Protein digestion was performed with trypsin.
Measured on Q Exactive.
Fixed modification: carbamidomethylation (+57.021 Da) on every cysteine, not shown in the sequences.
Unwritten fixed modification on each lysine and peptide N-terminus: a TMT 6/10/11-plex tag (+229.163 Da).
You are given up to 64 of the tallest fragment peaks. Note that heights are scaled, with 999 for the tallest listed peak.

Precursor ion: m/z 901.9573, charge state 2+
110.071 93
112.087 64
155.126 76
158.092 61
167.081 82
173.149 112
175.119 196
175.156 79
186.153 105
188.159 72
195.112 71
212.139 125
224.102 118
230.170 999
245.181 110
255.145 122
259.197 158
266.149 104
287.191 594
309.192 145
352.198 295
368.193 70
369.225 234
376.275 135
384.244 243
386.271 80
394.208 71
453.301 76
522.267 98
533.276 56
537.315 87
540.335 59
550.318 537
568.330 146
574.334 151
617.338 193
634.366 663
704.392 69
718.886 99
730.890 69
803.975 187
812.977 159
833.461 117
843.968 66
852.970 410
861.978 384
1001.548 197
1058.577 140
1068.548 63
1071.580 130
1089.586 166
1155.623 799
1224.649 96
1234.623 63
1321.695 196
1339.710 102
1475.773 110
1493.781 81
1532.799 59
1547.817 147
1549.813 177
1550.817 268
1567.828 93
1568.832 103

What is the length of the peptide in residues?
It has 16 residues.

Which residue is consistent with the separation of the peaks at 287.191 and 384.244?
Observed difference: 97.053. Matching residue: proline (P). Residue mass: 97.053.

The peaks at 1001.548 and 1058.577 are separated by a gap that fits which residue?
Between the peaks lies a gap of 57.029, matching glycine (G), for which the residue mass is 57.021.

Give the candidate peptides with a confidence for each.
GPPS[Phospho]PGPAAQPPAPPR [0.99]

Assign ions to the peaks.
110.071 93 n/a
112.087 64 imm. R-NH3
155.126 76 n/a
158.092 61 y1-NH3+
167.081 82 n/a
173.149 112 n/a
175.119 196 y1+
175.156 79 n/a
186.153 105 n/a
188.159 72 n/a
195.112 71 int(PP)
212.139 125 n/a
224.102 118 n/a
230.170 999 whole tag
245.181 110 n/a
255.145 122 y2-NH3+
259.197 158 a1+
266.149 104 int(PPA)
287.191 594 b1+
309.192 145 n/a
352.198 295 y3-NH3+
368.193 70 int(PAAQ)
369.225 234 y3+
376.275 135 n/a
384.244 243 b2+
386.271 80 n/a
394.208 71 int(AQPP)
453.301 76 a3+
522.267 98 int(PGPAAQ)
533.276 56 n/a
537.315 87 y5+
540.335 59 n/a
550.318 537 b4-H3PO4+
568.330 146 n/a
574.334 151 n/a
617.338 193 y6-NH3+
634.366 663 y6+
704.392 69 b6-H3PO4+
718.886 99 n/a
730.890 69 n/a
803.975 187 n/a
812.977 159 n/a
833.461 117 y8+
843.968 66 n/a
852.970 410 prec-H3PO4++
861.978 384 n/a
1001.548 197 y10+
1058.577 140 y11+
1068.548 63 n/a
1071.580 130 b10-H3PO4+
1089.586 166 n/a
1155.623 799 y12+
1224.649 96 y13-H3PO4+
1234.623 63 n/a
1321.695 196 y14-H3PO4+
1339.710 102 n/a
1475.773 110 n/a
1493.781 81 n/a
1532.799 59 n/a
1547.817 147 n/a
1549.813 177 n/a
1550.817 268 n/a
1567.828 93 n/a
1568.832 103 n/a

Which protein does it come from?
Selenoprotein N (SELENON, Q9NZV5), residues 10 to 25.

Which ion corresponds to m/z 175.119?
m/z 175.119 is y1+: the last residue (R), charge 1+.